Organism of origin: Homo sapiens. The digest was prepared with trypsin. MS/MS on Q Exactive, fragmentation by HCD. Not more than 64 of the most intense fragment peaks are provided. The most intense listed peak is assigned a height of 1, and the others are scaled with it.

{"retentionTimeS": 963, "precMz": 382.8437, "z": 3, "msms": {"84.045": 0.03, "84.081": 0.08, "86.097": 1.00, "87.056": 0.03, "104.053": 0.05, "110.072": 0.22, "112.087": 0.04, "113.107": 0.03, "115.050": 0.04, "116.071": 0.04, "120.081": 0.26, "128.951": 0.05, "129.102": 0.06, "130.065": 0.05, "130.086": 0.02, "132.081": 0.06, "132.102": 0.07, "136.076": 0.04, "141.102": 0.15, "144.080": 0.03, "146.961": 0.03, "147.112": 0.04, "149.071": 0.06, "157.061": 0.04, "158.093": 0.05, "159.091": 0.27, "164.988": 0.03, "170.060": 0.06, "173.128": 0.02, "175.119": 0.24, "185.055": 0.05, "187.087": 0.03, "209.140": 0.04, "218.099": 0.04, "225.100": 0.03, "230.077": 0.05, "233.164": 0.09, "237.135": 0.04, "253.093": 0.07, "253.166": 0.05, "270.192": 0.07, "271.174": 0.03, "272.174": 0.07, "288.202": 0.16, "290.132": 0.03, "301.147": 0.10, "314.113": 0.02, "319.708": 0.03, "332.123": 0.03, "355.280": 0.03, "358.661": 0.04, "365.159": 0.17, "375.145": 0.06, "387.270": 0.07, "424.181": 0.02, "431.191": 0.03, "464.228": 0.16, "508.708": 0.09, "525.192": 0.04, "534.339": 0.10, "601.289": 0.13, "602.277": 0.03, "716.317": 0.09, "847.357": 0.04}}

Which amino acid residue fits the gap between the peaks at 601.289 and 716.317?
Between the peaks lies a gap of 115.028, matching aspartate (D), for which the residue mass is 115.027.

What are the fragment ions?
imm(L/I) at 86.097 | imm(W) at 159.091 | y1 at 175.119 | imm(H) at 110.072 | y3 at 365.159 | y4 at 464.228 | y5 at 601.289 | y5²⁺ at 301.147 | y6 at 716.317 | y8-NH3²⁺ at 508.708 | int DH at 253.093 | a2 at 272.174 | y1-NH3 at 158.093 | imm(M) at 104.053 | int HV at 237.135 | imm(R-NH3) at 112.087 | int HV-CO at 209.140 | y7 at 847.357 | y6²⁺ at 358.661 | int DH-CO at 225.100 | y7²⁺ at 424.181

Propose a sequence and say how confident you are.
IWMDHVSCR, 99%

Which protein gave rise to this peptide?
Scavenger receptor cysteine-rich type 1 protein M130 (CD163, Q86VB7), residues 113 to 121.

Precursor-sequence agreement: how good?
Expected m/z 382.8443; deviation -1.5 ppm.

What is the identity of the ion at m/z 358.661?
Ion y6²⁺ is the peak at m/z 358.661: the last 6 residues (DHVSCR), charge 2+.